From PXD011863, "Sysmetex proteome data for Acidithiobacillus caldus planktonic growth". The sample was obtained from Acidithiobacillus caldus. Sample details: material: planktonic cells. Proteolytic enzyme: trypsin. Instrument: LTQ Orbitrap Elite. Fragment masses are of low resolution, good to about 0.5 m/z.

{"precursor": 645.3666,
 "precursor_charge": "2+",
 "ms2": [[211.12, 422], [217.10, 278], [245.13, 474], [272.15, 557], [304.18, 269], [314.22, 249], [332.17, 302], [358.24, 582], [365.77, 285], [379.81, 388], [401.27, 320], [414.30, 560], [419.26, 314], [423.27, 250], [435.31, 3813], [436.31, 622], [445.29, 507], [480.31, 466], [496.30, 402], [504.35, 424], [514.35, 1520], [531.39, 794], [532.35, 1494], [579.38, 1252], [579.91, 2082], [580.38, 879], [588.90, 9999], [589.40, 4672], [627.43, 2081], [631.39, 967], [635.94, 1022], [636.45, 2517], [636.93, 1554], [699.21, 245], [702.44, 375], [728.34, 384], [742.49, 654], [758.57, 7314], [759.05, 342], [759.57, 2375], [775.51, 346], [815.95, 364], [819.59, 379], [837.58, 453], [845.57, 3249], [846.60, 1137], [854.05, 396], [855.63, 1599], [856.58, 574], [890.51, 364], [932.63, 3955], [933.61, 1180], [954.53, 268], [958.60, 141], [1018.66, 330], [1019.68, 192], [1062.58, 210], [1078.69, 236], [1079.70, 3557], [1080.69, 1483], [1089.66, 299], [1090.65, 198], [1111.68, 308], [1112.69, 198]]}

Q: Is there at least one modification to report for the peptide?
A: No modifications to list.

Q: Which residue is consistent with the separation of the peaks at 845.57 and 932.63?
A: The residue matching the gap of 87.06 is serine (S), residue mass 87.03.

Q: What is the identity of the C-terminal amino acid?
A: Arginine [R].

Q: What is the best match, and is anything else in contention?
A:
1. LPFSSPLIYPR | high

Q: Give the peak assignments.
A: 272.15: y2 | 435.31: y3 | 758.57: y6 | 379.81: y6^2+ | 845.57: y7 | 932.63: y8 | 1079.70: y9 | 588.90: y10^2+ | 211.12: b2 | 358.24: b3 | 445.29: b4 | 532.35: b5 | 742.49: b7 | 855.63: b8 | 1018.66: b9 | 1062.58: y9-17 | 579.91: y10-18^2+ | 514.35: b5-18 | 837.58: b8-18 | 504.35: a5 | 636.45: parent-18^2+ | 436.31: y3 isotope | 846.60: y7 isotope | 856.58: b8 isotope | 933.61: y8 isotope | 1019.68: b9 isotope | 1080.69: y9 isotope

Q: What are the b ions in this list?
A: b2, b3, b4, b5, b7, b8 and b9.

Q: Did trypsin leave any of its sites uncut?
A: No.

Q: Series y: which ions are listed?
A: y2, y3, y6, y7, y8, y9 and y10.

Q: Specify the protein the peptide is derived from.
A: Aldehyde reductase (BAE27_03535, A0A1E7YQ34), residues 158 to 168.